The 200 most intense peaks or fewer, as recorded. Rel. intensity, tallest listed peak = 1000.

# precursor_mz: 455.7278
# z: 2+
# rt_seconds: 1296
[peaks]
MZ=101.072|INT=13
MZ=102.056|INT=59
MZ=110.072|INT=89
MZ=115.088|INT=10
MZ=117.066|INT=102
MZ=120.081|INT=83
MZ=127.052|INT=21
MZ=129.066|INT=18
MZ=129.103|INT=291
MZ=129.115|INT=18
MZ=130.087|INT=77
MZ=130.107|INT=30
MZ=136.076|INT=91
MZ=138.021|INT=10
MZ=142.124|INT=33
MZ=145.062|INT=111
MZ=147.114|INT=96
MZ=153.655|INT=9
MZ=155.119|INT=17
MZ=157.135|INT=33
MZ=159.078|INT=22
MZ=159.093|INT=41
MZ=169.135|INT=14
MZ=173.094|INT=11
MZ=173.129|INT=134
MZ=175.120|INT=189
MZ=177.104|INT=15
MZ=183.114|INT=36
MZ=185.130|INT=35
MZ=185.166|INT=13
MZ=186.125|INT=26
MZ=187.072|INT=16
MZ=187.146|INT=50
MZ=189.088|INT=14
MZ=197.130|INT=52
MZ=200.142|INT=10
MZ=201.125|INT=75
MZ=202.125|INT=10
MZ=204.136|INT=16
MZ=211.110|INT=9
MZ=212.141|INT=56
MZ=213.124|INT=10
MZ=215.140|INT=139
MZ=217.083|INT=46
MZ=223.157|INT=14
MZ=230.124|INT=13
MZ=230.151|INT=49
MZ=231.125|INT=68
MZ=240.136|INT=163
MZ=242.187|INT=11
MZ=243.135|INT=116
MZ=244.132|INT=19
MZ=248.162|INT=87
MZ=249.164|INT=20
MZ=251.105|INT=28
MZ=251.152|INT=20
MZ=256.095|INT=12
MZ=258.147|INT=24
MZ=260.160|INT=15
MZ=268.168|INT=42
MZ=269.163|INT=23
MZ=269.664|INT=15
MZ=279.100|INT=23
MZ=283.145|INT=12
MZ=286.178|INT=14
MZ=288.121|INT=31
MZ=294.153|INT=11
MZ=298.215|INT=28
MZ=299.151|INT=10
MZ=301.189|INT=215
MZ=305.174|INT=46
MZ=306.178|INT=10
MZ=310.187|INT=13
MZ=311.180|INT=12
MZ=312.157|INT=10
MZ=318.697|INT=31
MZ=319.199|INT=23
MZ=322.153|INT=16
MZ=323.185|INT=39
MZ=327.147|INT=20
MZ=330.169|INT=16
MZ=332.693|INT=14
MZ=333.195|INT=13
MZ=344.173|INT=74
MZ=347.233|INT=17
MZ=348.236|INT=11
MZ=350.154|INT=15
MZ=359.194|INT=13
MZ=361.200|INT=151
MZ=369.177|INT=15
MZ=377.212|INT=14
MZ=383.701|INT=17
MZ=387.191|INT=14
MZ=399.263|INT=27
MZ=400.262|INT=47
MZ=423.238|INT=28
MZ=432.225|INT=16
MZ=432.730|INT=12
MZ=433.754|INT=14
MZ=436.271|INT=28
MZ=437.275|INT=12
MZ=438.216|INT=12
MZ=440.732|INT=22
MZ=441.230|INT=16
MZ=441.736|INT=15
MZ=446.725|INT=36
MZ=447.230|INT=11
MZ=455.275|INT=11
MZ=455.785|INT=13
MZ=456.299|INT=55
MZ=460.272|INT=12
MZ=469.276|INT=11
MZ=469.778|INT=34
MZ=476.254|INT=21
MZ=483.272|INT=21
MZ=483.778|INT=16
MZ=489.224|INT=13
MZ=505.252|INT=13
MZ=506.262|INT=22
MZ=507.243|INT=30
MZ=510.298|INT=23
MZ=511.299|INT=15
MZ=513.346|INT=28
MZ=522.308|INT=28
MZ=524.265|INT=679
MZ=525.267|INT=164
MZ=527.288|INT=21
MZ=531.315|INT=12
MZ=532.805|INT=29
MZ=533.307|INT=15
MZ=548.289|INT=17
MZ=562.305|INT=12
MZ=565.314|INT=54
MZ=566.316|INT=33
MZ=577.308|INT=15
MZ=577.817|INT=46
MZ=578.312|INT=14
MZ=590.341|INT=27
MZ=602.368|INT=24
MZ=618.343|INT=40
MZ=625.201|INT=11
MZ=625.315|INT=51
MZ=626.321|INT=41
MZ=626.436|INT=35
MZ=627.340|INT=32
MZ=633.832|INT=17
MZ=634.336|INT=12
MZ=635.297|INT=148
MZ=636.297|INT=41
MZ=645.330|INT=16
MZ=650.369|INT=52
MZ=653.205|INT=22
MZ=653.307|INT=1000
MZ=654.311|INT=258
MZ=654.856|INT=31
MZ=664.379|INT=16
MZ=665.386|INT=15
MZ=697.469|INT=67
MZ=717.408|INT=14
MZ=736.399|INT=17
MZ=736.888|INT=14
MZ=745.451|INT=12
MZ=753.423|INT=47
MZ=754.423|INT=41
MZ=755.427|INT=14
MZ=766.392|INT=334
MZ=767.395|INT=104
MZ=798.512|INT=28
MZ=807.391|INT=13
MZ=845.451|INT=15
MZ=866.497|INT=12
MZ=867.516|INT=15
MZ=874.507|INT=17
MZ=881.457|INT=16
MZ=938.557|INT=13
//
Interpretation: GSLEYWR
P(correct): 99%
Modified residues: none
Mass error: +7.2 ppm
Explained intensity: 54%
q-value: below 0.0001
Protein's organism: Acididesulfobacillus acetoxydans
Precursor neutral mass: 909.441 Da
Order taken from the database: G1-S2
Ions assigned: imm. E at 102.056, a(2)+ at 117.066, b(2)-H2O+ at 127.052, imm. R at 129.115, imm. Y at 136.076, b(2)+ at 145.062, imm. W at 159.093, int(SL-CO) at 173.129, y(1)+ at 175.120, int(SL-H2O) at 183.114, int(SL) at 201.125, int(LE-CO) at 215.140, a(3)+ at 230.151, b(3)-H2O+ at 240.136, int(LE) at 243.135, b(3)+ at 258.147, int(SLE-H2O) at 312.157, int(SLE) at 330.169, y(2)-NH3+ at 344.173, int(YW) at 350.154, a(4)+ at 359.194, y(2)+ at 361.200, b(4)-H2O+ at 369.177, y(5)++ at 383.701, b(4)+ at 387.191, prec-H2O++ at 446.725, prec-H2O++ iso1 at 447.230, y(3)-NH3+ at 507.243, y(3)+ at 524.265, y(3)+ iso1 at 525.267, y(4)-H2O+ at 635.297, y(4)-H2O+ iso1 at 636.297, y(4)+ at 653.307, y(4)+ iso1 at 654.311, y(5)+ at 766.392, y(5)+ iso1 at 767.395
Another precursor seems to contribute: GKHIEVTDALKDYVTK (4+), giving y(1)+ at 147.114, b(2)+ at 186.125, y(2)+ at 248.162, b(3)+ at 323.185, y(3)+ at 347.233, b(4)+ at 436.271, y(4)+ at 510.298, b(5)+ at 565.314, b(6)+ at 664.379, y(6)+ at 753.423, y(7)+ at 866.497

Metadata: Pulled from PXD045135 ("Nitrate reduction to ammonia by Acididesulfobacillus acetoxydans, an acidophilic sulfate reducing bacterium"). In terms of species, the sample is from Acididesulfobacillus acetoxydans. Recorded for this sample: strain: DSM 29876; material: cells; medium: anoxic basal medium with glycerol and yeast extract; time: mid-exponential phase; treatment: nitrate as electron acceptor (20 mM nitrate). Proteins were subjected to digestion with trypsin. Spectra were acquired by HCD fragmentation; the instrument was Orbitrap Exploris 480.